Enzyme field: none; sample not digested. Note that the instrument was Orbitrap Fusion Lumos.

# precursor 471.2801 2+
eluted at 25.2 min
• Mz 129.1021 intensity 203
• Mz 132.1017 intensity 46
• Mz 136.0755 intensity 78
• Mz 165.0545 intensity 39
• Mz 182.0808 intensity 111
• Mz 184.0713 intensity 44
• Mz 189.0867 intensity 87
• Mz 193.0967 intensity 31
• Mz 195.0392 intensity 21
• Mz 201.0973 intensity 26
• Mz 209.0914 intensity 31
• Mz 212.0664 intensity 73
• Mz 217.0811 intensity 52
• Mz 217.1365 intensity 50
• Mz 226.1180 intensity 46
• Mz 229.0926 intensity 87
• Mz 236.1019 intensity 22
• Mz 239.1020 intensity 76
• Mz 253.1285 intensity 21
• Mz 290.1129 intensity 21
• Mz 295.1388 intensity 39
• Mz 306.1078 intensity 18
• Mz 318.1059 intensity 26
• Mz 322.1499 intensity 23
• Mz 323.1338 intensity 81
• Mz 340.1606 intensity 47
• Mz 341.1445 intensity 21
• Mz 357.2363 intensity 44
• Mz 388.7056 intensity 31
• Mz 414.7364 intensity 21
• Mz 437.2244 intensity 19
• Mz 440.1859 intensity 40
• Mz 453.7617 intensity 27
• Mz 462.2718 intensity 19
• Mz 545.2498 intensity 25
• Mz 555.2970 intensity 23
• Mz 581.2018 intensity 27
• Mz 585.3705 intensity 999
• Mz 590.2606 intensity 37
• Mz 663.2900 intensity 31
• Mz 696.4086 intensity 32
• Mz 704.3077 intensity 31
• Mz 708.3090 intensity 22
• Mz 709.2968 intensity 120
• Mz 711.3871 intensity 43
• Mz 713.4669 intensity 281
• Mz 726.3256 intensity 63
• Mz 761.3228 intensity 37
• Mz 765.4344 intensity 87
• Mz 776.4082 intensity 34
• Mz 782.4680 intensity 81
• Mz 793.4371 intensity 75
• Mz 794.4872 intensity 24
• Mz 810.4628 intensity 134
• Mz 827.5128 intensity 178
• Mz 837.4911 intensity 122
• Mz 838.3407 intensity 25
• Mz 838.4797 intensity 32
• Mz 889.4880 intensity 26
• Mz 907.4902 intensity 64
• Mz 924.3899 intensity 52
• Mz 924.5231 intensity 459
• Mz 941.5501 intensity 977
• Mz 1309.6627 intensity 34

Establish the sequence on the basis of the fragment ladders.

Precursor m/z = 471.2801, charge = 2+, neutral mass = 940.546 Da.

The y ions, taken from the C-terminus, build up from water plus a proton (19.018):
y1 132.1017: +113.0839 = L/I
y ion 585.3705: +453.2688 = a gap (residues unknown)
y ion 713.4669: +128.0964 = K
y ion 827.5128: +114.0459 = N
Step from the last y ion to MH+: 114.04 = N

Beginning at a proton (1.007), read the b ions from the N-terminus:
b2 229.0926: +228.0853 = a gap that could be M + P, or N + N
b ion 711.3871: +482.2945 = a gap (residues unknown)
b ion 810.4628: +99.0757 = V
The gap from the last b ion to the whole peptide (MH+, less water) is 113.08, which corresponds to L/I

Joining the ladders at b 711.3871 and y 585.3705: 354.20 = a gap (residues unknown)

The steps fix NNK[gap 354.20]VL, where a mass stands for residues that they leave open. L = Leu or Ile.

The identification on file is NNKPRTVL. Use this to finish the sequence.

- PRT: calculated 354.202, observed 354.20
Whole peptide: calculated 940.545 Da, measured 940.546.

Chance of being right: 99%
Marked peaks:
- 132.10: y1
- 585.37: y5
- 713.47: y6
- 357.24: y6^2
- 827.51: y7
- 229.09: b2
- 711.39: b6
- 810.46: b7
- 212.07: b2-NH3
- 340.16: b3-NH3
- 793.44: b7-NH3
- 201.10: a2
- 462.27: precursor-H2O^2
- 941.55: precursor